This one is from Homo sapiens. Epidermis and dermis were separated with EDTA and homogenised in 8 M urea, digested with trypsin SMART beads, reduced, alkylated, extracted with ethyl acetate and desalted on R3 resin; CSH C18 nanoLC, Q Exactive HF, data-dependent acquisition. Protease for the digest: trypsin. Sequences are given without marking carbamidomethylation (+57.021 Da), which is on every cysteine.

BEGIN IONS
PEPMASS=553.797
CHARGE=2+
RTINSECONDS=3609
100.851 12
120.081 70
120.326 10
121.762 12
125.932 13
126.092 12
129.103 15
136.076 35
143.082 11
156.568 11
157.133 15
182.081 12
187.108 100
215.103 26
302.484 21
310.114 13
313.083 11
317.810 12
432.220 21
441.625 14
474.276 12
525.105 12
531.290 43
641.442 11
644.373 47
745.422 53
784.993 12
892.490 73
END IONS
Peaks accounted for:
120.081 → imm(F)
187.108 → a(2)
215.103 → b(2)
432.220 → y(3)
531.290 → y(4)
644.373 → y(5)
745.422 → y(6)
892.490 → y(7)
Putative IDs:
1. DVFTLVQER, high
Modified residues: none
Monoisotopic mass: 1105.5768 Da
Share of listed intensity explained: 61%
Cleavages seen: 5 of 8
Protein: Collagen alpha-5(VI) chain (COL6A5, A8TX70)
Protein positions: 982-990
Measured neutral mass: 1105.579 Da